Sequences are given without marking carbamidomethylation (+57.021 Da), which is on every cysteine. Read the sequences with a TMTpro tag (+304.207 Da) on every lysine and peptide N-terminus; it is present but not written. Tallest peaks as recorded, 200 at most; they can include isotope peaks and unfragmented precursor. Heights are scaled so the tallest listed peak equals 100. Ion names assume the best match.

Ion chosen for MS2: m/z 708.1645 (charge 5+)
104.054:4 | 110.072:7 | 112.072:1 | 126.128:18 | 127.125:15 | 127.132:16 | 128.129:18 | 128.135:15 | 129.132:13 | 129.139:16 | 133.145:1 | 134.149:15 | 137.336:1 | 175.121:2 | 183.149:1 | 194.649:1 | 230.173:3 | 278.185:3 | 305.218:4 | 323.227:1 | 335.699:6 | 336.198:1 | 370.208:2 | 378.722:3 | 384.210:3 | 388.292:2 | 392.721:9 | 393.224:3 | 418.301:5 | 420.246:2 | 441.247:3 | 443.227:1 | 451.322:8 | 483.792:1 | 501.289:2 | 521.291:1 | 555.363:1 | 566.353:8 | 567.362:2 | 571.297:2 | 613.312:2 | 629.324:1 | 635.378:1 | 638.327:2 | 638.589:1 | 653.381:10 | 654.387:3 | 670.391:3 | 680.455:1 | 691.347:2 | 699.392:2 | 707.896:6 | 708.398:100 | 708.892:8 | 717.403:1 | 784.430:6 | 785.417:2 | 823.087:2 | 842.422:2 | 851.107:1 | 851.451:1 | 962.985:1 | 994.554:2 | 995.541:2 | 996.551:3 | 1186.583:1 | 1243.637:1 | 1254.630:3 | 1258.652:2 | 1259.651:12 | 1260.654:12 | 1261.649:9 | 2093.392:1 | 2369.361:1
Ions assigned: y1 (451.322), y2 (566.353), y3 (653.381), b1 (418.301), b2 (555.363), b2++ (278.185), b3 (670.391), b3++ (335.699), b4 (784.430), b4++ (392.721), b5++ (441.247), b6 (994.554), b16+++ (823.087), y3-H2O (635.378), b4-NH3++ (384.210), Imm-M (104.054), Imm-H (110.072), whole tag (305.218), reporter ion (126.128), reporter ion (127.125), reporter ion (127.132), reporter ion (128.129), reporter ion (128.135), reporter ion (129.132), reporter ion (129.139), reporter ion (133.145), reporter ion (134.149), b3++ isotope (336.198), b4++ isotope (393.224), y2 isotope (567.362), y3 isotope (654.387)
Best match: LHDNPLTDENKEHEADTANMSDK, good, 90%
Modifications: only the fixed ones; Molecular formula: C130[13C]21H241N35[15N]6O53S; Monoisotopic mass: 3535.7671 Da; Mass error: +5.4 ppm; Matched intensity: 52%; Bond coverage: 10 of 22; Protein's organism: Mus musculus; Neutral mass: 3535.786 Da; Stretches of unproven order: T7-D16, T17-M20

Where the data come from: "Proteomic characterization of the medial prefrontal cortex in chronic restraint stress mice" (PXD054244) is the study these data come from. Organism(s): Mus musculus. Recorded for this sample: material: medial prefrontal cortex. Proteins were subjected to digestion with trypsin. Mass spectrometer used: Orbitrap Fusion Lumos.